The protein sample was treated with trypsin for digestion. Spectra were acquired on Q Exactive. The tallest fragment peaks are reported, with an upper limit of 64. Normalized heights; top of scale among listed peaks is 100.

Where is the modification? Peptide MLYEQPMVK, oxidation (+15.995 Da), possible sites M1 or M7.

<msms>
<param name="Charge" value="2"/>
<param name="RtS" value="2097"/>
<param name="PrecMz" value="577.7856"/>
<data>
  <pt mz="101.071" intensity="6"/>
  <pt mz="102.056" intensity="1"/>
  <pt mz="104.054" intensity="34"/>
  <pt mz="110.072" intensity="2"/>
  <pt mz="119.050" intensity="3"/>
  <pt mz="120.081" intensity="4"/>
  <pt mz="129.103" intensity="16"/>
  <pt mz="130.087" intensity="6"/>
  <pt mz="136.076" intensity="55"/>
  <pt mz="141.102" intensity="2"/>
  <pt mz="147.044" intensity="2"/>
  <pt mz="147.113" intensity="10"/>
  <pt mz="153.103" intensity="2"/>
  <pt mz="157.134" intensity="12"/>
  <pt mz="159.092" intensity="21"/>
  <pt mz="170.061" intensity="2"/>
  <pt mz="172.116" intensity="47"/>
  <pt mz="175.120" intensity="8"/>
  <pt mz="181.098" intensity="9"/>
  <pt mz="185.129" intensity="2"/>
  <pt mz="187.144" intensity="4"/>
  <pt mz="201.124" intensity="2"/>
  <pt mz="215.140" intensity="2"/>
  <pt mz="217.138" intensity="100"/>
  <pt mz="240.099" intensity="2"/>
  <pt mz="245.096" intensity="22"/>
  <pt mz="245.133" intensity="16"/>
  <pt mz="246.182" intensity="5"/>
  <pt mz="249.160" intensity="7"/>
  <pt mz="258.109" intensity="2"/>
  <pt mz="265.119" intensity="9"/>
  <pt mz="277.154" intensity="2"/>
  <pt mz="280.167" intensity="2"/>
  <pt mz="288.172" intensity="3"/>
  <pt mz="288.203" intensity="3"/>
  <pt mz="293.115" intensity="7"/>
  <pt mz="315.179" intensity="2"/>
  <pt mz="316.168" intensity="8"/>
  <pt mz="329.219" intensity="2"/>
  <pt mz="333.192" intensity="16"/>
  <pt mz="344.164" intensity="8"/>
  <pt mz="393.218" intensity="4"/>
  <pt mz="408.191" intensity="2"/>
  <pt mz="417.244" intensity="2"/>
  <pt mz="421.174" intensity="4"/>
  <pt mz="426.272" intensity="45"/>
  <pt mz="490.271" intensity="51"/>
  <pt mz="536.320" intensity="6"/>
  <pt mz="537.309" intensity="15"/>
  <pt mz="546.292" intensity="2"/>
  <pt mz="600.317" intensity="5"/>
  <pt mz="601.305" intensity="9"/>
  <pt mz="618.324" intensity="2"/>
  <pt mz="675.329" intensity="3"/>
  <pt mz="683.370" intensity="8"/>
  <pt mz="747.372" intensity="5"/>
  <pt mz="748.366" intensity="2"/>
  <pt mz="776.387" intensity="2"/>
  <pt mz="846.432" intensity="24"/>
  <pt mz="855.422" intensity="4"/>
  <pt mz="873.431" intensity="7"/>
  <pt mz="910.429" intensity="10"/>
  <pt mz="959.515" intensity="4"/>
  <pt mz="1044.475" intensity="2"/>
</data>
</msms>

b2 at 245.133, y4 at 490.271 and y7 at 910.429 can be explained by M7 but not by M1. Answer: M7 (MLYEQPM[+15.9949]VK).

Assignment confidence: 99%
Fragment ions: 217.138 (a2); 136.076 (imm. Y); 490.271 (y4); 426.272 (y4-CH4SO); 104.054 (imm. M); 846.432 (y7-CH4SO); 245.096 (internal PM[+15.9949]); 245.133 (b2); 129.103 (y1-H2O); 147.113 (y1); 910.429 (y7); 265.119 (internal YE-CO); 601.305 (y5-NH3); 683.370 (y6-CH4SO); 344.164 (internal PM[+15.9949]V); 249.160 (internal LY-CO); 293.115 (internal YE); 101.071 (imm. Q); 130.087 (y1-NH3); 747.372 (y6); 246.182 (y2); 959.515 (y8-CH4SO); 421.174 (internal YEQ); 393.218 (y3); 258.109 (internal EQ); 408.191 (b3); 329.219 (y3-CH4SO); 240.099 (internal EQ-H2O); 277.154 (internal LY); 618.324 (y5); 102.056 (imm. E)
Probably mixed in: ALNDTNDNPTEEEIR/3 at m/z 577.60, with 175.120 (y1); 185.129 (b2); 288.203 (y2); 417.244 (y3); 546.292 (y4); 675.329 (y5); 873.431 (y7)